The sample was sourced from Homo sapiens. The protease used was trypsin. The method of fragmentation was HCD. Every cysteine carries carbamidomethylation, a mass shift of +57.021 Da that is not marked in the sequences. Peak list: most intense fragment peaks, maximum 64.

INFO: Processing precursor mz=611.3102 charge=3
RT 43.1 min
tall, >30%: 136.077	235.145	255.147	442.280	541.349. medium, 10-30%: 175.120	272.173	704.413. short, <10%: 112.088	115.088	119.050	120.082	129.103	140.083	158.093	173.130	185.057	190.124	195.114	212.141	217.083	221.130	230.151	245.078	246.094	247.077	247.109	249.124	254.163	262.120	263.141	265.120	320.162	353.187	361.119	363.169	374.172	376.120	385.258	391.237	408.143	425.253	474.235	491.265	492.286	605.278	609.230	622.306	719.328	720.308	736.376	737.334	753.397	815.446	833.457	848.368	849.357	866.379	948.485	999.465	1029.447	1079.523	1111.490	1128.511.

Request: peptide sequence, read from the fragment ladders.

From precursor m/z 611.3102 and charge 3+, the neutral mass comes to 1830.909 Da.

Stepping through the y ions from the C-terminus, beginning from water plus a proton (19.018):
y1 175.120: +156.102 = R
y2 272.173: +97.053 = P
y3 385.258: +113.085 = L/I
y4 442.280: +57.022 = G
y5 541.349: +99.069 = V
y6 704.413: +163.064 = Y
y7 833.457: +129.044 = E
y8 948.485: +115.028 = D
y9 1079.523: +131.038 = M
Intact peptide (MH+) less the final y ion: 752.39 = an unread stretch

b series, reading in from the N-terminus, initial value a proton (1.007):
b2 263.141: +262.134 = a gap that fits V + Y (order open)
b3 391.237: +128.096 = K
b4 492.286: +101.049 = T
b6 753.397: +261.111 = a gap that fits F + N (order open)
b8 999.465: +246.068 = a gap that fits D + M (order open)
b9 1128.511: +129.046 = E

These steps get as far as [gap 262.134]KT[gap 261.111]MDEYVGLPR, leaving the gaps open. I and L are not distinguished.

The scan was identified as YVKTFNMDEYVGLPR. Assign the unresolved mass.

262.134 Da is YV, whose residues add up to 262.132.
261.111 Da is FN, whose residues add up to 261.111.
Peptide mass: 1830.897 Da (calculated).

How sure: confident, 99%
What each peak is: [(442.280, "y4"), (541.349, "y5"), (136.077, "imm(Y)"), (255.147, "y2-NH3"), (235.145, "a2"), (704.413, "y6"), (272.173, "y2"), (175.120, "y1"), (833.457, "y7"), (385.258, "y3"), (948.485, "y8"), (263.141, "b2"), (212.141, "internal KT-H2O"), (245.078, "internal DE"), (120.082, "imm(F)"), (158.093, "y1-NH3"), (815.446, "y7-H2O"), (1128.511, "b9"), (753.397, "b6"), (221.130, "internal TF-CO"), (247.077, "internal MD"), (408.143, "internal DEY"), (999.465, "b8"), (254.163, "y2-H2O"), (262.120, "internal FN"), (230.151, "internal KT"), (217.083, "internal DE-CO"), (320.162, "internal YVG"), (246.094, "internal NM"), (736.376, "b6-NH3"), (425.253, "y4-NH3"), (1111.490, "b9-NH3"), (492.286, "b4"), (376.120, "internal MDE"), (363.169, "internal TFN"), (491.265, "internal KTFN"), (249.124, "internal TF"), (112.088, "imm(R-NH3)"), (1079.523, "y9"), (361.119, "internal NMD"), (391.237, "b3")]